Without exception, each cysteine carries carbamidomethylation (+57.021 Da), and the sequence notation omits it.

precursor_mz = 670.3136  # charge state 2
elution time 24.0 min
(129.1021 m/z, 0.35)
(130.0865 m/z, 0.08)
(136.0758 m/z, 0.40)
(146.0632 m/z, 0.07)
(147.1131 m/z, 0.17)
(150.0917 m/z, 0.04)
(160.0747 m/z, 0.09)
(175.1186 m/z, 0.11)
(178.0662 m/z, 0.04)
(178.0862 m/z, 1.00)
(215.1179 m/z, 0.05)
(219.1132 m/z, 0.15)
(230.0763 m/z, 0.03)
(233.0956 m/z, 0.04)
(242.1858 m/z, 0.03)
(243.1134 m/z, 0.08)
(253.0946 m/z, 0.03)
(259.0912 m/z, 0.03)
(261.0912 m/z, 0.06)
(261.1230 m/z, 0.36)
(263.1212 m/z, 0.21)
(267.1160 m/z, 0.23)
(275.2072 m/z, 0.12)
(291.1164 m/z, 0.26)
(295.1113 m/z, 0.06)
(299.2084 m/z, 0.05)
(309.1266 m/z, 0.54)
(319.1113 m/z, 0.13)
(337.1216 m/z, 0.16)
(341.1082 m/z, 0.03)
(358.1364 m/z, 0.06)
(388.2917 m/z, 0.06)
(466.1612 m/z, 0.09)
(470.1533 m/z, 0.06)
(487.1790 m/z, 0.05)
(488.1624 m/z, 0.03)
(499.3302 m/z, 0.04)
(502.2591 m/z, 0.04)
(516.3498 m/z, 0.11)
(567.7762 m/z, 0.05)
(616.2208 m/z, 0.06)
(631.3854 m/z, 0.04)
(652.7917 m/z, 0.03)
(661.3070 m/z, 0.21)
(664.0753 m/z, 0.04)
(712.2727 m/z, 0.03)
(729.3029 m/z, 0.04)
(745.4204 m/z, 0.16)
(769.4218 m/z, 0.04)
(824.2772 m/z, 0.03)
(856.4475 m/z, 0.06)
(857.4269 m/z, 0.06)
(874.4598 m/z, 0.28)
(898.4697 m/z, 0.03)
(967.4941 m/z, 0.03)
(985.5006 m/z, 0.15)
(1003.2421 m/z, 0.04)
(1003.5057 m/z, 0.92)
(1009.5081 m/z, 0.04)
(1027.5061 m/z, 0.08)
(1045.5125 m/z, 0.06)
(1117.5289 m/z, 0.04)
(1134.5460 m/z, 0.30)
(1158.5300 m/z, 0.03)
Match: [Acetyl]-YMEENDQLKK 80%; or anything else 20%
Observed mass: 1338.613 Da
Annotation:
147.1131 → y1
275.2072 → y2
388.2917 → y3
516.3498 → y4
745.4204 → y6
874.4598 → y7
1003.5057 → y8
502.2591 → y8++
1134.5460 → y9
567.7762 → y9++
337.1216 → b2
466.1612 → b3
824.2772 → b6
129.1021 → y1-H2O
130.0865 → y1-NH3
856.4475 → y7-H2O
985.5006 → y8-H2O
1117.5289 → y9-NH3
319.1113 → b2-H2O
178.0862 → a1
309.1266 → a2
661.3070 → parent-H2O++
230.0763 → internal ND
233.0956 → internal ME-CO
242.1858 → internal LK
259.0912 → internal EE
261.0912 → internal ME
358.1364 → internal NDQ
487.1790 → internal ENDQ
488.1624 → internal EEND
136.0758 → immonium Y

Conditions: Taxon: Homo sapiens. The sample: strain: A431; treatment: BH3-mimetic cocktail (ABT-737 plus S63845); dose: 2.5 µM ABT-737, 0.5 µM S63845. Proteins were proteolysed with trypsin. Which instrument and fragmentation? Orbitrap Eclipse and HCD.